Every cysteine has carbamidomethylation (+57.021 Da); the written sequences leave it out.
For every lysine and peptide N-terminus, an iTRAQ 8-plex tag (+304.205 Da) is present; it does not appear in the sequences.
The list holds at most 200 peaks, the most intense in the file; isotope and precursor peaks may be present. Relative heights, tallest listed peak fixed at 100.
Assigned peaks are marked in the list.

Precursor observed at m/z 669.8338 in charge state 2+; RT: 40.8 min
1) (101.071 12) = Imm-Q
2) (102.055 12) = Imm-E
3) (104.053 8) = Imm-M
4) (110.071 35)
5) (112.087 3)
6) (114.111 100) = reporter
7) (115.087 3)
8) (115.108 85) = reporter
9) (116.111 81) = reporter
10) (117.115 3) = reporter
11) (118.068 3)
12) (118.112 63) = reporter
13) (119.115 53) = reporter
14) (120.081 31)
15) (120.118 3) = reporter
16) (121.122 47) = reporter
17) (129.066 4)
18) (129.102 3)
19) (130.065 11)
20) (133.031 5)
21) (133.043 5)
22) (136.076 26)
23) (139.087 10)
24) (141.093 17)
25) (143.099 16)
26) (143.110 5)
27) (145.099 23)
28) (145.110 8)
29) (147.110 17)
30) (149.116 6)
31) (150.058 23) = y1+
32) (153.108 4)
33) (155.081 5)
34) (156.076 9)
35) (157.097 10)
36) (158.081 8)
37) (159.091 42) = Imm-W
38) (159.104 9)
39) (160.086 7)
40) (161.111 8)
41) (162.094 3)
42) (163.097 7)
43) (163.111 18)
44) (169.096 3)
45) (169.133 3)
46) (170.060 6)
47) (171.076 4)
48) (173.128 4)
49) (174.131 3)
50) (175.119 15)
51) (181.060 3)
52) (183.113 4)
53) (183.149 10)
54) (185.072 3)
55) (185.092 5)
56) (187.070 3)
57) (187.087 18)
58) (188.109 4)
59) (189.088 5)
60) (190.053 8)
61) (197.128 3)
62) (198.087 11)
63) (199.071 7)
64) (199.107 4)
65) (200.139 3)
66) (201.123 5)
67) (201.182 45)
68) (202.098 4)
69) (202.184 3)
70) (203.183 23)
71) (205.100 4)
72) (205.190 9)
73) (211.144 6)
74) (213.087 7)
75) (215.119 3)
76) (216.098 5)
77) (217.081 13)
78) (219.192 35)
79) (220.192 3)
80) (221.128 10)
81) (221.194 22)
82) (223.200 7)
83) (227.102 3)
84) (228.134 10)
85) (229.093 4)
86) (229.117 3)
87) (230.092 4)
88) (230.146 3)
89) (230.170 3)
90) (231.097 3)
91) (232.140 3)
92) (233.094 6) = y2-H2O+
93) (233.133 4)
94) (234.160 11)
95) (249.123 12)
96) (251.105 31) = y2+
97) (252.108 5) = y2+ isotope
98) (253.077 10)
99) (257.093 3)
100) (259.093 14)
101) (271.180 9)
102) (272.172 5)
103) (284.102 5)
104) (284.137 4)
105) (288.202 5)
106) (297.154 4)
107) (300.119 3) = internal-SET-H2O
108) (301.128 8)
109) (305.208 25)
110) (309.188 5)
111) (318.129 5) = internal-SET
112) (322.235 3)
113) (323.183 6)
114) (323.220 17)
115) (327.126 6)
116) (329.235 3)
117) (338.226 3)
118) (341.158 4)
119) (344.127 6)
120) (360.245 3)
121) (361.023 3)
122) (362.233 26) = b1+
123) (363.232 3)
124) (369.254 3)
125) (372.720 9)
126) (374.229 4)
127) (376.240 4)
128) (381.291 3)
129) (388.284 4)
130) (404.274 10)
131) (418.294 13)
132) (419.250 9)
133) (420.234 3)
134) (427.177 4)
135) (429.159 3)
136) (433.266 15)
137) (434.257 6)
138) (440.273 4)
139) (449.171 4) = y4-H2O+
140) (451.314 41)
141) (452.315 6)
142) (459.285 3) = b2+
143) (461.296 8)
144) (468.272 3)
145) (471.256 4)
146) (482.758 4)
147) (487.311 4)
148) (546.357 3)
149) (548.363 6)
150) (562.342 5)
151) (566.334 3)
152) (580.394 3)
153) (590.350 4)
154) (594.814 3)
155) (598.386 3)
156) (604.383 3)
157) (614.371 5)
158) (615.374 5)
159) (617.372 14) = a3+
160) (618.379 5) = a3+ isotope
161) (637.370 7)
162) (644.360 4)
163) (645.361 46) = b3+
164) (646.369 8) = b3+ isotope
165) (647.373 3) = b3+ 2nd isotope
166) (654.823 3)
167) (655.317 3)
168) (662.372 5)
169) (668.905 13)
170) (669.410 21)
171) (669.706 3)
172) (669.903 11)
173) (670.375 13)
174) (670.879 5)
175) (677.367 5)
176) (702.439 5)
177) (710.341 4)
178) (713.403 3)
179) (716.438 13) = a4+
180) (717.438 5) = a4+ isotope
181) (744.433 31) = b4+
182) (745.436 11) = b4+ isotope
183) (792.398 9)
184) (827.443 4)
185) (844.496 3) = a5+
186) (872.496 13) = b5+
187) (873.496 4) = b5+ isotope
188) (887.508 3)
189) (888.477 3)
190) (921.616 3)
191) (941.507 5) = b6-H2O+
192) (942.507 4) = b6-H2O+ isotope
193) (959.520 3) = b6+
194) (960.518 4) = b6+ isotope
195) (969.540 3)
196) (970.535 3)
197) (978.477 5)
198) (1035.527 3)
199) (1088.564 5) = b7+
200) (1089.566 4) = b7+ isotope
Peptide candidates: {"GPWVQSETM": 0.99}
Modifications: only the fixed ones
Chemical formula: C52[13C]7H91N14[15N]O18S
Monoisotopic mass: 1337.6592 Da
Matched intensity: 40%
Cleavages seen: 8 of 8
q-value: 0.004
Protein: Translocon-associated protein subunit delta (C7M84_000227, A0A3R7PYH8)
Protein positions: 138-146
Order taken from the database: none

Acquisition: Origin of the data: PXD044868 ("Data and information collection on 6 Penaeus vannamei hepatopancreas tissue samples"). This sample is of Penaeus vannamei origin. Sample conditions: material: hepatopancreas; treatment: white spot syndrome virus infection; time: 12 h post infection. Peptides were generated by digestion with trypsin. Spectra from Q Exactive HF.